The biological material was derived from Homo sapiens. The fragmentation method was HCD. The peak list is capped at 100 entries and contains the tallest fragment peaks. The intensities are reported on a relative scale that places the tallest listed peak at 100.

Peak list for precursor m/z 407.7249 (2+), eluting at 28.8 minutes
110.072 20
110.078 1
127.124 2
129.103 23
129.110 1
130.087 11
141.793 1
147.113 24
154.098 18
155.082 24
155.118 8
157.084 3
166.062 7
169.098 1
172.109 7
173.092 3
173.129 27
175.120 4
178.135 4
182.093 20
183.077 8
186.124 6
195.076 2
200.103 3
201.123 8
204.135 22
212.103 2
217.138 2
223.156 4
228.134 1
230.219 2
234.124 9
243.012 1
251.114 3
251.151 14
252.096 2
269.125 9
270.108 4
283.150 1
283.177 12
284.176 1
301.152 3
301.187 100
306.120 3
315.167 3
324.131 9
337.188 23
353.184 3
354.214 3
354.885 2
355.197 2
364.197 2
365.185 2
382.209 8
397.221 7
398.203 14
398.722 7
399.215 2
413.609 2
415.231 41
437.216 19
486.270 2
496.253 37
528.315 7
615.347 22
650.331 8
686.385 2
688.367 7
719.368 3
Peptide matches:
1. QASINPGK, near certain, 99%
Mods: none
Elemental formula: C34H59N11O12
Explained intensity: 70%
Bond coverage: 7 of 7
From protein: Hexokinase-3 (HK3, P52790)
Organism: Homo sapiens
Measured neutral mass: 813.435 Da
Stretches of unproven order: none
Assignments: {"147.113": "y(1)", "204.135": "y(2)", "301.187": "y(3)", "415.231": "y(4)", "528.315": "y(5)", "615.347": "y(6)", "686.385": "y(7)", "200.103": "b(2)", "129.103": "y(1)-H2O", "130.087": "y(1)-NH3", "186.124": "y(2)-H2O", "283.177": "y(3)-H2O", "397.221": "y(4)-H2O", "398.203": "y(4)-NH3", "182.093": "b(2)-H2O", "183.077": "b(2)-NH3", "269.125": "b(3)-H2O", "270.108": "b(3)-NH3", "382.209": "b(4)-H2O", "496.253": "b(5)-H2O", "650.331": "b(7)-H2O", "172.109": "a(2)", "398.722": "precursor-H2O 2+", "399.215": "precursor-NH3 2+", "155.082": "internal PG", "173.129": "internal SI-CO", "201.123": "internal SI", "212.103": "internal NP", "228.134": "internal IN", "315.167": "internal SIN"}